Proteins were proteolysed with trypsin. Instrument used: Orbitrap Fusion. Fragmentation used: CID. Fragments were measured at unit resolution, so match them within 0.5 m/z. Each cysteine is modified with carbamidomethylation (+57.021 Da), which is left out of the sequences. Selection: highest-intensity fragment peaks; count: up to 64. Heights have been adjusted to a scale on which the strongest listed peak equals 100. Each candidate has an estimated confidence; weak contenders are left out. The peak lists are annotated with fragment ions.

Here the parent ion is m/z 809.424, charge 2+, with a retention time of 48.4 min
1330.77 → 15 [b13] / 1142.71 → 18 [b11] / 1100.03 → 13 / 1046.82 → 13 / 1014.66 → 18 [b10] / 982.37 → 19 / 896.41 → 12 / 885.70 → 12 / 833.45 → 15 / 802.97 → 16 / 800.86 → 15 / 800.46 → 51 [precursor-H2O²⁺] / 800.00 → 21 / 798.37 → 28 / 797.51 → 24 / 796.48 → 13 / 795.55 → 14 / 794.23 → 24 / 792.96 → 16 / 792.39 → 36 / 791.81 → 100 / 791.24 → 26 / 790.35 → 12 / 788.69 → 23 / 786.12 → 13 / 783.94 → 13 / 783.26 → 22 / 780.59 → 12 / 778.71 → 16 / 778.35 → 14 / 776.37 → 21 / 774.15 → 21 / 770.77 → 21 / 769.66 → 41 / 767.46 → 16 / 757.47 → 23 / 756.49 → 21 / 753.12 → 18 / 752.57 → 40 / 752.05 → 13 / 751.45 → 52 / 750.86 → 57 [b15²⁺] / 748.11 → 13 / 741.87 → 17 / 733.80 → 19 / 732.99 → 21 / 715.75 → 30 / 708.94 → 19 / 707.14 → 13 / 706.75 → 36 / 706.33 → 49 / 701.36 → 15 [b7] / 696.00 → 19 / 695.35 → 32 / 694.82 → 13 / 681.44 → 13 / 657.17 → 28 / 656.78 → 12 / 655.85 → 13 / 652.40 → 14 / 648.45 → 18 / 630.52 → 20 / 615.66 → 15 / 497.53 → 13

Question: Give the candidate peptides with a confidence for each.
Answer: DGITGKEALEQSTVAV [secure, 99%]

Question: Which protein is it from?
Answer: Uncharacterized protein AT4g18810 (F28A21.220, Q9SN34), residues 606 to 621; number of other genes with the same peptide: 1.